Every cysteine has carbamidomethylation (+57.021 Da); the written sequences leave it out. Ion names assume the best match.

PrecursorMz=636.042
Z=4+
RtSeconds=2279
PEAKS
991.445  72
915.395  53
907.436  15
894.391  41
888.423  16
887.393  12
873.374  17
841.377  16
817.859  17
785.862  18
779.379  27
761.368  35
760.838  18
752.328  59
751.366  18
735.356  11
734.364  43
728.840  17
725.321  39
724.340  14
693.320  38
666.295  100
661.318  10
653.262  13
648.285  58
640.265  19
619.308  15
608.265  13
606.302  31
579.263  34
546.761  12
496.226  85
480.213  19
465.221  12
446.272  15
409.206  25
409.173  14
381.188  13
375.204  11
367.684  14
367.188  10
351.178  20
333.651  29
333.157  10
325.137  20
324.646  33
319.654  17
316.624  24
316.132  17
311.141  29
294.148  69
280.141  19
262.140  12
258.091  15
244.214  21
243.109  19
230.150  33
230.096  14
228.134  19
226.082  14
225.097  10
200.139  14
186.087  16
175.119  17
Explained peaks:
186.087: int(AN)
230.150: y2-64
243.109: int(QN)
280.141: b3
294.148: y2
324.646: b7-18^2+
325.137: b7-17^2+
333.651: b7^2+
351.178: b4
381.188: b8-18^2+
409.173: y3
465.221: b5
480.213: y4
546.761: b11^2+
579.263: b6
608.265: y11-64^2+
640.265: y11^2+
648.285: b7-18
666.295: b7
693.320: y13-64^2+
725.321: y13^2+
728.840: y14-64^2+
751.366: y7
752.328: y14-17^2+
760.838: y14^2+
761.368: b8-18
779.379: b8
785.862: y15-64^2+
817.859: y15^2+
873.374: y16-17^2+
888.423: y8
907.436: b9
915.395: b18-18^2+
Likeliest peptide: AAHANNSIQNAGLDM[Oxidation]EHGTIADM[Oxidation]K
ID confidence: very high, 99%
Close rivals: -
Mods: oxidation on M15 and oxidation on M23
Formula: C102H165N33O39S2
Calculated mass: 2540.1384 Da
Intensity explained: 58%
Cleavages seen: 15 of 23
Source protein: CCT-beta (EHI_103270, C4LVH2)
Position in protein: 468-491
Protein's organism: Entamoeba histolytica
Observed mass: 2540.139 Da
Order not shown by the fragments: A1-H3, G12-L13, D14-E16, G18-I20, M23-K24

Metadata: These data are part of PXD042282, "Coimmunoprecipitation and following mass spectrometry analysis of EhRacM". Sample organism: Entamoeba histolytica HM-1:IMSS. Sample details: strain: HM-1:IMSS; material: trophozoites; genotype: empty vector (pEhEx-HA mock); treatment: DSP crosslinking; medium: BIS medium; extract: anti-HA co-immunoprecipitation eluate. The digestion used trypsin. Measured on Orbitrap Fusion Lumos.